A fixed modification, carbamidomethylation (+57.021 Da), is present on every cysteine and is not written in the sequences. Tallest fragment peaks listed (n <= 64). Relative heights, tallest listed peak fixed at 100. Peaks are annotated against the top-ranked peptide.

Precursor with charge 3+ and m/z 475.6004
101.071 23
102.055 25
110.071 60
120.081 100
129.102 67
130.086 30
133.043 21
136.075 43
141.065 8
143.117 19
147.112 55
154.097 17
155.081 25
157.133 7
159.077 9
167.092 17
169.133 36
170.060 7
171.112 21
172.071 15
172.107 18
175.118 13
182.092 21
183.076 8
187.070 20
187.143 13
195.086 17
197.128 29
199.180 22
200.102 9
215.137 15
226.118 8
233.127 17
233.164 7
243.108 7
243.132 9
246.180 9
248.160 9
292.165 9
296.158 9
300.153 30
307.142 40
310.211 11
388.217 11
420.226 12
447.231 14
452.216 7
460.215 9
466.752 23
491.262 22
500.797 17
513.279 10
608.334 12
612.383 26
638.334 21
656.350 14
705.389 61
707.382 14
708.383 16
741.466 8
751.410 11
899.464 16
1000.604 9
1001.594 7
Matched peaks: immonium F at 120.081 | y1-H2O at 129.102 | y6 at 705.389 | immonium H at 110.071 | y1 at 147.112 | y1-NH3 at 130.086 | b3 at 300.153 | immonium E at 102.055 | immonium Q at 101.071 | b2 at 171.112 | a2 at 143.117 | y8 at 899.464 | y12 2+ at 656.350 | y5 at 608.334 | internal PSFQ at 460.215 | y5-NH3 2+ at 296.158 | y2 at 246.180
Hits: {"LGELLGHPSFQVK": 0.99}
Modified residues: none; Calculated monoisotopic mass: 1423.7823 Da; Matched intensity: 43%; Bond coverage: 8 of 12; Residues the ladder does not order: G6-H7, S9-Q11

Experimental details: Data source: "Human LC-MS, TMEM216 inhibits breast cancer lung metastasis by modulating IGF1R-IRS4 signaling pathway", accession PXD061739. This one is from Homo sapiens. Conditions of this sample: strain: 293FT; material: cells; genotype: Flag-TMEM216 expression; treatment: Flag pull-down, bait TMEM216; extract: anti-Flag affinity eluate, SDS-PAGE gel band. The protein sample was treated with trypsin for digestion. Instrument = Q Exactive; fragmentation = HCD.